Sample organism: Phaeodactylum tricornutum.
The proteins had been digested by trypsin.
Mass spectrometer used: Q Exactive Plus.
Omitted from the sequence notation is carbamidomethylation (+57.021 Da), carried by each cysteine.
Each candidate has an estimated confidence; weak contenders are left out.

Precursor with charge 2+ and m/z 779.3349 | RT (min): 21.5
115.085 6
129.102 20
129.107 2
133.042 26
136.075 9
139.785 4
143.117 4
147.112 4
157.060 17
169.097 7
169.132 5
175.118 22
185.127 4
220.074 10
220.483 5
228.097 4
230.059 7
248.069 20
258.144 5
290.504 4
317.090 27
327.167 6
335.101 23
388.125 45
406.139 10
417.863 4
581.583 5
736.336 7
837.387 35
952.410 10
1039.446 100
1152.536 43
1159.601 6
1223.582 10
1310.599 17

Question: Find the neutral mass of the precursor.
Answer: The m/z less the proton mass (1.00728), all multiplied by 2, is 1556.655 Da.

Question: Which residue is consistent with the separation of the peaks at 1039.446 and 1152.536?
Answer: Gap: 113.090 | Match: leucine or isoleucine (L/I) | Residue mass: 113.084

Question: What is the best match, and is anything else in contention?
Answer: CSSAISDTCSNSIR
Est. probability: 0.99

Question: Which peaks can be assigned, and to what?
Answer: a1 = 133.042, y1 = 175.118, AI internal = 185.127, a2 = 220.074, b2-H2O = 230.059, b2 = 248.069, b3-H2O = 317.090, b3 = 335.101, b4-H2O = 388.125, b4 = 406.139, y6 = 736.336, y7 = 837.387, y8 = 952.410, y9 = 1039.446, y10 = 1152.536, y11 = 1223.582, y12 = 1310.599

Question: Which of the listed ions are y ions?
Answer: y1, y6, y7, y8, y9, y10, y11 and y12.

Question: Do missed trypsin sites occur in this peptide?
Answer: No, none.